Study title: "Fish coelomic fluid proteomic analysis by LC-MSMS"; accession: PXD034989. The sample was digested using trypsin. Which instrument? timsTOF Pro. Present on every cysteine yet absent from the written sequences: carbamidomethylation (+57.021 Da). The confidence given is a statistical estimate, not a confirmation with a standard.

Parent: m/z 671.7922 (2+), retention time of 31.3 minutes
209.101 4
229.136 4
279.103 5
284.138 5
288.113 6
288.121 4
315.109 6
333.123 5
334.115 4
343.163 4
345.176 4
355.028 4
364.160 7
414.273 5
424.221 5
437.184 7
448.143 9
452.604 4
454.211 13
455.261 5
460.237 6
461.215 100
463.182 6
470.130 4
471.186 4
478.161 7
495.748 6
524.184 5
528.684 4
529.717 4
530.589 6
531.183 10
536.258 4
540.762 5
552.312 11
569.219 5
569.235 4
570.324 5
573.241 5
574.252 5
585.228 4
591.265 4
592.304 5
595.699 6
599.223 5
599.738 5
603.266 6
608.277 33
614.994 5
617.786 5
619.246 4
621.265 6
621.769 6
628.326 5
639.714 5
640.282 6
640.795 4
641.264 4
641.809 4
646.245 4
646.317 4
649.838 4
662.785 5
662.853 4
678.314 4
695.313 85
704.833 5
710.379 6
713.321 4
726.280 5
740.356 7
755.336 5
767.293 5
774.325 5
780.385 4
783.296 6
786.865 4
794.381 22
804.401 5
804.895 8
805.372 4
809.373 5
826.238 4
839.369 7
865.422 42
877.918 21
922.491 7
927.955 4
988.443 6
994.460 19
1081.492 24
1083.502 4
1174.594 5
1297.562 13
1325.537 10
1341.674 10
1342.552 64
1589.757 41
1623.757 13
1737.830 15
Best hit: TCSEAVSFPCGK (near certain)
Modifications: only the fixed ones
Theoretical neutral mass: 1341.5693 Da
Matched intensity: 39%
Backbone bonds with an ion: 9 of 11
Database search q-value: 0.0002
Protein: Coagulation factor IX-like (LOC106612366, A0A1S3SX40)
Observed mass: 1341.570 Da
Order not fixed by the main ion series: C10-K12
Interpreted peaks: [(364.160, "y3"), (461.215, "y4"), (608.277, "y5"), (695.313, "y6"), (794.381, "y7"), (865.422, "y8"), (994.460, "y9"), (1081.492, "y10"), (621.265, "y11(2+)"), (478.161, "b4"), (531.183, "b5-H2O"), (662.785, "parent-H2O(2+)"), (315.109, "internal PCG"), (621.769, "y11(2+) M+1")]